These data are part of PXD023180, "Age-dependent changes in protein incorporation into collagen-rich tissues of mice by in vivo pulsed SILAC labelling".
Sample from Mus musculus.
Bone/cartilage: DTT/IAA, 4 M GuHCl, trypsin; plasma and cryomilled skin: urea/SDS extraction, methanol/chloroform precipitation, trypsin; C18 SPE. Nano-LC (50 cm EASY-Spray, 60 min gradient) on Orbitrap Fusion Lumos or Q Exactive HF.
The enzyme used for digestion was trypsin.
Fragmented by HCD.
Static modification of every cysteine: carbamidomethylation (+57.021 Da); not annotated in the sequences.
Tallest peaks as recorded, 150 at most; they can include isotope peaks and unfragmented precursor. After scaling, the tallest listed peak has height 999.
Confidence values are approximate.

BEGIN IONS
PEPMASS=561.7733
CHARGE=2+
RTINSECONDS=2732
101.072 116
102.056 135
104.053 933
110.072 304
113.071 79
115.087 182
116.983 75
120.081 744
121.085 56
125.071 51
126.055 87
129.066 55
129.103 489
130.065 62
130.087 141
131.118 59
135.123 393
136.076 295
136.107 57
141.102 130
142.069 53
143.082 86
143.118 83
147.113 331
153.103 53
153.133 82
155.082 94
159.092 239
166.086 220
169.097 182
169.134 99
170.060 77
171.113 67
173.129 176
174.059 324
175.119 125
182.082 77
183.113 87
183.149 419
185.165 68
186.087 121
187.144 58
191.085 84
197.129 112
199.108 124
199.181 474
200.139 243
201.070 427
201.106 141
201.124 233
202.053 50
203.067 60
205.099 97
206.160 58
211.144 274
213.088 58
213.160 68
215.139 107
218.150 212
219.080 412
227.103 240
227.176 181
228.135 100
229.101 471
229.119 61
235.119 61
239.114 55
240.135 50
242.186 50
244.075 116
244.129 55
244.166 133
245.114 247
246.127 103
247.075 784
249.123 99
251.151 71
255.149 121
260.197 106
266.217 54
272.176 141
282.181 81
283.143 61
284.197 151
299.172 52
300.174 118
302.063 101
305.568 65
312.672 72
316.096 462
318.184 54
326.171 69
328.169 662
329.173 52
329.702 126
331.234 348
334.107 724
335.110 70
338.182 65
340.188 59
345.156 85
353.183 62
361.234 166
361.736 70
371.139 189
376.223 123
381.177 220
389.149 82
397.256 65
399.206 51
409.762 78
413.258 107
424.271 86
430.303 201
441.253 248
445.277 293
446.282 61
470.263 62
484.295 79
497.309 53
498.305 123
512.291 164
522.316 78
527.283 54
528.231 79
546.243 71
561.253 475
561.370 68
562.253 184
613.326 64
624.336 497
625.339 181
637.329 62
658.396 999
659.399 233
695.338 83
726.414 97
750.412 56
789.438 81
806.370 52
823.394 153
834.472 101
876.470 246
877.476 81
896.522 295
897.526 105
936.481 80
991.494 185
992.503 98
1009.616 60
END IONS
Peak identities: 147.11 y1, 218.15 y2, 331.23 y3, 430.30 y4, 658.40 y6, 329.70 y6²⁺, 789.44 y7, 876.47 y8, 991.49 y9, 247.08 b2, 334.11 b3, 129.10 y1-H2O, 130.09 y1-NH3, 200.14 y2-H2O, 201.12 y2-NH3, 316.10 b3-H2O, 219.08 a2, 284.20 internal VLA, 328.17 internal PMV, 441.25 internal PMVL, 512.29 internal PMVLA, 104.05 imm. M, 329.17 internal PMV 13C, 335.11 b3 13C, 659.40 y6 13C, 877.48 y8 13C, 992.50 y9 13C
Sequence: MDSMPMVLAK
Probability: 99%
Not ruled out: none
Molecular formula: C47H83N11O14S3
Calculated mass: 1121.5283 Da
Error: +3.3 ppm
Explained intensity: 36%
Cleavages seen: 8 of 9
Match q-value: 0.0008
Source protein: Nebulin (Neb, A0A571BF58)
Position in protein: 2698-2707
Taxon: Mus musculus
Observed mass: 1121.532 Da
Order not shown by the fragments: P5-M6